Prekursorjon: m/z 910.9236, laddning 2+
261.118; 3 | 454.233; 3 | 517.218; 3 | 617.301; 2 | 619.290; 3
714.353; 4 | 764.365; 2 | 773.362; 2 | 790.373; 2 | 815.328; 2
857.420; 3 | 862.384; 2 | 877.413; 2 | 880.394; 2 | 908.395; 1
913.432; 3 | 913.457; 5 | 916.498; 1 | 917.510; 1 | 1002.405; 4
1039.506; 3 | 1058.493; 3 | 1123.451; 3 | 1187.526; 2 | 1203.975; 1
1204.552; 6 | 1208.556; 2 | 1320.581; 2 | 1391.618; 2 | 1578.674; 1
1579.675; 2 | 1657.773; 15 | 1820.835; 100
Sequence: YPIENPAASDEFNEPK - 90%
Theoretical neutral mass: 1819.8265 Da
Precursor error: +3.4 ppm
Explained intensity: 70%
Cleavages seen: 6 of 15
From protein: Glycoside hydrolase (BKM63_20770, A0A1J7BMZ1)
Protein positions: 330-345
Neutral mass: 1819.833 Da
Residues the ladder does not order: I3-N5, A7-D10, F12-K16
Fragment annotation: 261.118 [b2+], 617.301 [b5+], 714.353 [b6+], 1058.493 [b10+], 1187.526 [b11+], 1204.552 [y11+], 1657.773 [y15+], 1820.835 [precursor+]

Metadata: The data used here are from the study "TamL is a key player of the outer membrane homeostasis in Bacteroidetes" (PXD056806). The origin of the sample is Flavobacterium johnsoniae. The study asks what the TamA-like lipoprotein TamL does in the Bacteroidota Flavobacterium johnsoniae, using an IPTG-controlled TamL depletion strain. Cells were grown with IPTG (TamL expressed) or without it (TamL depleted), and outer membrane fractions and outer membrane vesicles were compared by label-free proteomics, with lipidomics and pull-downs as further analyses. Sample details: medium: CYE medium. Digestion was done with trypsin. The peptides were measured on timsTOF Pro.